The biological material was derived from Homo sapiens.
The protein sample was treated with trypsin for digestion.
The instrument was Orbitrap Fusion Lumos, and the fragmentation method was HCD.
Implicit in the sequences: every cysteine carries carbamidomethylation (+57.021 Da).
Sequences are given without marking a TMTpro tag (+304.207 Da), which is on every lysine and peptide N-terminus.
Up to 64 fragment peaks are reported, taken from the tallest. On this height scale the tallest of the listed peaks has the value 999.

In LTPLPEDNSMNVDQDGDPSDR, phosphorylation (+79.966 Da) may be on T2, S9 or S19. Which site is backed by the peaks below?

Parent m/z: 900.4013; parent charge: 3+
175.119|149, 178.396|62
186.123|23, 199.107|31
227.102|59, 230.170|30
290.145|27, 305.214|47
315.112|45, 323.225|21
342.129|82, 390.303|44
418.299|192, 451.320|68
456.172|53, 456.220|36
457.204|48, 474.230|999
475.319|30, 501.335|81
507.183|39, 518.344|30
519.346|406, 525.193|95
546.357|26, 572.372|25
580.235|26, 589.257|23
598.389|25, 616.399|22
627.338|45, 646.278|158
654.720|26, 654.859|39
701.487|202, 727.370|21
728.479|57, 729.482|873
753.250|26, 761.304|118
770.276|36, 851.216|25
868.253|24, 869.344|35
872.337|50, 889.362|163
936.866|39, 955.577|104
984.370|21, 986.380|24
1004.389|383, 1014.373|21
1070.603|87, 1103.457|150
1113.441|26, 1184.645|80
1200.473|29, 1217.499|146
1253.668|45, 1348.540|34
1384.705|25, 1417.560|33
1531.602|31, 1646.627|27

The site that agrees with b2 at 519.346, b4 at 729.482 and b6 at 955.577 is S9 and not T2. The site that agrees with y4 at 474.230, y8 at 889.362 and y9 at 1004.389 is S9 and not S19. The site is S9, that is, LTPLPEDNS(ph)MNVDQDGDPSDR.

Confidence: 99%
Fragment annotation: y1 = 175.119; internal-TP = 199.107; internal-PE = 227.102; y2 = 290.145; intact tag = 305.214; internal-PED = 342.129; a1 = 390.303; b1 = 418.299; internal-PEDN = 456.172; y4-H2O = 456.220; y4-NH3 = 457.204; y4 = 474.230; b2-H2O = 501.335; b2 = 519.346; y5 = 589.257; b3-H2O = 598.389; b3 = 616.399; y6 = 646.278; a4 = 701.487; b4 = 729.482; y7 = 761.304; y8-NH3 = 872.337; y8 = 889.362; y17-H3PO4 2+ = 936.866; b6 = 955.577; y9-H2O = 986.380; y9 = 1004.389; b7 = 1070.603; y10 = 1103.457; b8 = 1184.645; y11-NH3 = 1200.473; y11 = 1217.499; b9-H3PO4 = 1253.668; y12 = 1348.540; b10-H3PO4 = 1384.705; y13-H3PO4 = 1417.560; y14-H3PO4 = 1531.602; y15-H3PO4 = 1646.627